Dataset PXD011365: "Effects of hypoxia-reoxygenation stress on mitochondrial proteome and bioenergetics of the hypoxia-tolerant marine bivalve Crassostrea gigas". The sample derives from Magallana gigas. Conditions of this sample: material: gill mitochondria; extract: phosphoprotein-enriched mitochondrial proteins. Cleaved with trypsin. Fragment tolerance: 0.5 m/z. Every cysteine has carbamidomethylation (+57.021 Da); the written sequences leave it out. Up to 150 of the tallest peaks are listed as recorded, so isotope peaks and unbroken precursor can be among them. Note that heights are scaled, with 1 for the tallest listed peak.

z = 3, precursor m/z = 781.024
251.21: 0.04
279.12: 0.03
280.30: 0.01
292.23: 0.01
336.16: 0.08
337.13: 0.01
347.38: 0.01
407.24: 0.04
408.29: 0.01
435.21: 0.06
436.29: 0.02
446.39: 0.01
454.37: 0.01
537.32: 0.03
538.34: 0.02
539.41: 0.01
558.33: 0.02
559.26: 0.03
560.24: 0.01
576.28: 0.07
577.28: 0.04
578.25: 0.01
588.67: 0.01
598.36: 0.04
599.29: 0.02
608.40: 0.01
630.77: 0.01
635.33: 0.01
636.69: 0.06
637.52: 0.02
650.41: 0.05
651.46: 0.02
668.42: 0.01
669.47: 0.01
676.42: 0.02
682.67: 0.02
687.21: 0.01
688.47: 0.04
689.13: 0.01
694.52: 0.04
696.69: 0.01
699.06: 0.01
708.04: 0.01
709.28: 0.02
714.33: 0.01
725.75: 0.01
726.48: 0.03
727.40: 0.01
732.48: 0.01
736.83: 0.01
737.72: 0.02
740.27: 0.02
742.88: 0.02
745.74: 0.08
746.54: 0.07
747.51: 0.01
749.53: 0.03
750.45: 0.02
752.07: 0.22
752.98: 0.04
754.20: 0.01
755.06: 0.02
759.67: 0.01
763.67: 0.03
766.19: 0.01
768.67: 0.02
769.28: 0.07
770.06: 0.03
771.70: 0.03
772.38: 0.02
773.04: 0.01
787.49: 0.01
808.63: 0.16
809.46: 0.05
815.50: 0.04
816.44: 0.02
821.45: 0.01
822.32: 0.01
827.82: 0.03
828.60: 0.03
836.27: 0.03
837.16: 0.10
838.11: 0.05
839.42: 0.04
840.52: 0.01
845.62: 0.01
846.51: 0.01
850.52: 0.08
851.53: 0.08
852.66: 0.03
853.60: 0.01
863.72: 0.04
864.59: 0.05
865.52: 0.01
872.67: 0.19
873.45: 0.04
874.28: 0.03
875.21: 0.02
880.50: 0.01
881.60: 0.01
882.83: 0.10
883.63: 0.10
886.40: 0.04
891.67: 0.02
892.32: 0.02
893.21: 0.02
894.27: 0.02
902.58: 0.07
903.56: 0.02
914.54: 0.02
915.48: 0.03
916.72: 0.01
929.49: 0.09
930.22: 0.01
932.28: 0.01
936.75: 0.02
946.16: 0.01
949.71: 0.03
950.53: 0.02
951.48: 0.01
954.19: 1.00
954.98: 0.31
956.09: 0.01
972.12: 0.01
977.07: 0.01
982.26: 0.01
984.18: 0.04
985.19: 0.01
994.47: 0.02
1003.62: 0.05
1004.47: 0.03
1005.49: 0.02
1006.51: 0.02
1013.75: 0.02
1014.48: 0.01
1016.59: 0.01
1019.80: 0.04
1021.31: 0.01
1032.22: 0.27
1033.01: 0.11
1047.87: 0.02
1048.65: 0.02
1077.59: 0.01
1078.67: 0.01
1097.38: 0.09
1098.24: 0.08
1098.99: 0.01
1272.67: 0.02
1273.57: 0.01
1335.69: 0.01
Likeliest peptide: DYGVYQIDDPFLYYNHYR
Match confidence: 99%
Modifications: none | Chemical formula: C111H145N25O32 | Theoretical neutral mass: 2340.0487 Da | Explained intensity: 37% | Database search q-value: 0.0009 | From protein: Uncharacterized protein (A0A8W8IGH8) | Taxon: Magallana gigas
Annotation:
279.12,b2
336.16,b3
435.21,b4
436.29,b4 13C
598.36,b5
599.29,b5 13C
752.07,y11(2+) or y5
808.63,y12(2+)
839.42,b7
840.52,b7 13C
872.67,y13(2+)
915.48,y6
954.19,y14(2+) or b8
1003.62,y15(2+)
1032.22,y16(2+)
1272.67,y9
1273.57,y9 13C